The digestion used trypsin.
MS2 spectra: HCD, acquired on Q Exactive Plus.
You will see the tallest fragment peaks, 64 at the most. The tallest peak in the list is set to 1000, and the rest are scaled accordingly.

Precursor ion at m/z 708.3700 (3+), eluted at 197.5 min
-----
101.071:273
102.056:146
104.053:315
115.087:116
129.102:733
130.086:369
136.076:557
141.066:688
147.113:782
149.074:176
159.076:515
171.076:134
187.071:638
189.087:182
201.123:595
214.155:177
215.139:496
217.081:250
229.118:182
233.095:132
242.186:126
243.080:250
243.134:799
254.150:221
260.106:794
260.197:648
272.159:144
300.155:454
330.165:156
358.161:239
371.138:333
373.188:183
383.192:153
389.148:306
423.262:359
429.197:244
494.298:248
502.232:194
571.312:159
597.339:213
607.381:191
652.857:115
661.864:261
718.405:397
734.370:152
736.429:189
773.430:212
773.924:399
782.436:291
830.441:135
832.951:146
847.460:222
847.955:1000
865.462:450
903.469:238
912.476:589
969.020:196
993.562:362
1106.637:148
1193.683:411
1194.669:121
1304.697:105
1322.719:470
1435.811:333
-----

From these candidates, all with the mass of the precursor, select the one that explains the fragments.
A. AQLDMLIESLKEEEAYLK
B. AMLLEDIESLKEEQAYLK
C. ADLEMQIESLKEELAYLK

ADLEMQIESLKEELAYLK, labeled C.

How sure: secure
Fragment assignments: Imm-Q at 101.071; Imm-E at 102.056; Imm-M at 104.053; y1-H2O at 129.102; y1-NH3 at 130.086; Imm-Y at 136.076; y1 at 147.113; a2 at 159.076; b2 at 187.071; internal-ES-CO at 189.087; internal-SL at 201.123; internal-LE-CO at 215.139; internal-ES at 217.081; internal-DL at 229.118; y2-H2O at 242.186; internal-LE at 243.134; internal-MQ at 260.106; y2 at 260.197; a3 at 272.159; b3 at 300.155; internal-IES at 330.165; internal-DLE at 358.161; internal-EMQ-H2O at 371.138; internal-MQI at 373.188; internal-EMQ at 389.148; y3 at 423.262; b4 at 429.197; y4 at 494.298; internal-LEMQ at 502.232; y10(2+) at 597.339; y5 at 607.381; y11-H2O(2+) at 652.857; y11(2+) at 661.864; y12(2+) at 718.405; y6 at 736.429; y13-H2O(2+) at 773.430; y13-NH3(2+) at 773.924; y13(2+) at 782.436; y7-H2O at 847.460; y14(2+) at 847.955; y7 at 865.462; y15-H2O(2+) at 903.469; y15(2+) at 912.476; y16(2+) at 969.020; y8 at 993.562; y9 at 1106.637; y10 at 1193.683; y11 at 1322.719; y12 at 1435.811